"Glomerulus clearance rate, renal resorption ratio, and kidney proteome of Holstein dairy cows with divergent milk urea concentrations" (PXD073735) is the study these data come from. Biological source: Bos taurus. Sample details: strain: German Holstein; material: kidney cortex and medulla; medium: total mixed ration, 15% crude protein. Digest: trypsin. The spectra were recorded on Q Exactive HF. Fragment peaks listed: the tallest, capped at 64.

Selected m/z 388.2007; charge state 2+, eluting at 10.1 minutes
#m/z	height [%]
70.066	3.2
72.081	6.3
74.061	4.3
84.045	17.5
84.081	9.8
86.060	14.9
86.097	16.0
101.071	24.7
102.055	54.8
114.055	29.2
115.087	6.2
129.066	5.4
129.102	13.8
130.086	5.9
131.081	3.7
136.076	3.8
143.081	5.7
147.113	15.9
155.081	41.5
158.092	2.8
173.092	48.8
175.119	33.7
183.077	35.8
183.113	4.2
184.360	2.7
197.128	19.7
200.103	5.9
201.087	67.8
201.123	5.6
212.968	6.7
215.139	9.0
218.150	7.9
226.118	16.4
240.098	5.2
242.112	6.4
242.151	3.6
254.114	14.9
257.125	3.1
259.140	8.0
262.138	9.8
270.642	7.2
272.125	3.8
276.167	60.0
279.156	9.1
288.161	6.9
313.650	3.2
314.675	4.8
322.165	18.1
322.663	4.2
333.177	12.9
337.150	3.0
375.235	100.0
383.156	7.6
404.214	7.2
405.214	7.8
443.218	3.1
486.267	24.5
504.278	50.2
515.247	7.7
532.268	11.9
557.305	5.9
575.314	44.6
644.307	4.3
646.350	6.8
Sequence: EAAEVTR
P(correct): 99%
PTMs: none; Elemental formula: C31H54N10O13; Theoretical neutral mass: 774.3872 Da; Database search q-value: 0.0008; Source protein: Cytoplasmic dynein 1 heavy chain 1 (DYNC1H1, E1BDX8); Residues: 3801-3807; Taxon: Bos taurus; Observed mass: 774.387 Da; Residues whose order the peaks leave open: none
Fragment annotation: 175.119 [y1], 276.167 [y2], 375.235 [y3], 504.278 [y4], 575.314 [y5], 288.161 [y5 2+], 646.350 [y6], 201.087 [b2], 272.125 [b3], 158.092 [y1-NH3], 259.140 [y2-NH3], 486.267 [y4-H2O], 557.305 [y5-H2O], 279.156 [y5-H2O 2+], 314.675 [y6-H2O 2+], 183.077 [b2-H2O], 254.114 [b3-H2O], 383.156 [b4-H2O], 102.055 [a1], 173.092 [a2], 115.087 [internal-AA-CO], 143.081 [internal-AA], 183.113 [internal-VT-H2O], 201.123 [internal-VT], 72.081 [V immonium], 74.061 [T immonium], 84.045 [E-H2O immonium]